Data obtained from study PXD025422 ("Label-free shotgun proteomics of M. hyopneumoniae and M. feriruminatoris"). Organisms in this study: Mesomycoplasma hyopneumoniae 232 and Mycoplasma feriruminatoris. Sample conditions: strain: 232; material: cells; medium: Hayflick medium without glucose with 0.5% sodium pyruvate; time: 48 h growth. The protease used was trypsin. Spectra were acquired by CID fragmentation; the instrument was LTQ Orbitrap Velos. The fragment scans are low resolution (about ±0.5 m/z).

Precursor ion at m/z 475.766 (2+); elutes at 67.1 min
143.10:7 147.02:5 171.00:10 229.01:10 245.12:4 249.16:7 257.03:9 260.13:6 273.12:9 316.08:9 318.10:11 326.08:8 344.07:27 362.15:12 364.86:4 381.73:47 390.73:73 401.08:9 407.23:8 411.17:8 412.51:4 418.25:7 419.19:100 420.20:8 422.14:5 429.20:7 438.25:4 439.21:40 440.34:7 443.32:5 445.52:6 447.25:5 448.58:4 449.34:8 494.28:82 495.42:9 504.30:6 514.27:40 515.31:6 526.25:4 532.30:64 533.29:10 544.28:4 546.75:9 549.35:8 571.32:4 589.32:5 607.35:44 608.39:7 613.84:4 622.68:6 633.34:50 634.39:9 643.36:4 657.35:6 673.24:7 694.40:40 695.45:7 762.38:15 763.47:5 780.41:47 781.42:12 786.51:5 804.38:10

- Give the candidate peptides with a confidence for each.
  GLFTLGNTK
Conf.: 90%

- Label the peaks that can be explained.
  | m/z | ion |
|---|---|
| 143.10 | a(2) |
| 147.02 | y(1) |
| 171.00 | b(2) |
| 318.10 | b(3) |
| 344.07 | y(3)-H2O |
| 362.15 | y(3) |
| 390.73 | y(7)(2+) |
| 419.19 | y(4) |
| 420.20 | y(4)+i |
| 447.25 | y(8)(2+) |
| 504.30 | a(5) |
| 514.27 | b(5)-H2O |
| 532.30 | y(5) |
| 533.29 | y(5)+i |
| 571.32 | b(6)-H2O |
| 589.32 | b(6) |
| 633.34 | y(6) |
| 634.39 | y(6)+i |
| 762.38 | y(7)-H2O |
| 763.47 | y(7)-H2O+i |
| 780.41 | y(7) |
| 781.42 | y(7)+i |
| 804.38 | b(8) |

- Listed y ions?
  y1, y3, y4, y5, y6, y7 and y8.